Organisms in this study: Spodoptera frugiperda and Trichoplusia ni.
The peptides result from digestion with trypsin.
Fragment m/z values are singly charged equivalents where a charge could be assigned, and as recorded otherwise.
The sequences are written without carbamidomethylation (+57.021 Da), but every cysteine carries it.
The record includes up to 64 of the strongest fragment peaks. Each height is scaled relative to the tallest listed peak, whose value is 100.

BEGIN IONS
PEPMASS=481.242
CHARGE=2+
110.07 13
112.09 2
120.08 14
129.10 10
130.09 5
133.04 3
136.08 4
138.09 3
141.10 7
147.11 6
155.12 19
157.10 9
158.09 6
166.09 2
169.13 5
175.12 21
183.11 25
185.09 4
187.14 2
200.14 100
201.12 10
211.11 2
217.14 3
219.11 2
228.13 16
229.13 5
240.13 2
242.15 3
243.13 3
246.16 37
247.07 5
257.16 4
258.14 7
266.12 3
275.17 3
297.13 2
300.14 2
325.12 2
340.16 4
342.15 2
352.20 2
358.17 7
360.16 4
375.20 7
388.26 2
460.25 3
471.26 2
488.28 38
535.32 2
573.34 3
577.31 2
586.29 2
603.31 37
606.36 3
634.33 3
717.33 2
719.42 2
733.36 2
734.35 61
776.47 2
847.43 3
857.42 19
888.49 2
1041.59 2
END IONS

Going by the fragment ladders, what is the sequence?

Neutral precursor mass: 960.469 Da, from m/z 481.242 at charge 2+.

y fragments, read from the C-terminus, starting with one water and one proton (19.018):
y1 175.12: +156.10 = R
y2 246.16: +71.04 = A
y3 375.20: +129.04 = E
y4 488.28: +113.08 = L/I
y5 603.31: +115.03 = D
y6 734.35: +131.04 = M
y7 847.43: +113.08 = L/I
Gap between the last y ion and the whole peptide (MH+): 114.05 = N

NLMDLEAR is the matched peptide, and its calculated mass is 960.470 Da. The mass differences alone cannot distinguish L from I.

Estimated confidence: very high
Fragment ions:
  200.14 a(2)
  734.35 y(6)
  488.28 y(4)
  603.31 y(5)
  246.16 y(2)
  175.12 y(1)
  228.13 b(2)
  375.20 y(3)
  158.09 y(1)-NH3
  247.07 internal MD
  229.13 y(2)-NH3
  360.16 internal LMD
  243.13 internal LE
  847.43 y(7)
  717.33 y(6)-NH3
  586.29 y(5)-NH3
  471.26 y(4)-NH3
  112.09 R-NH3 immonium
  342.15 b(3)-NH3
  211.11 b(2)-NH3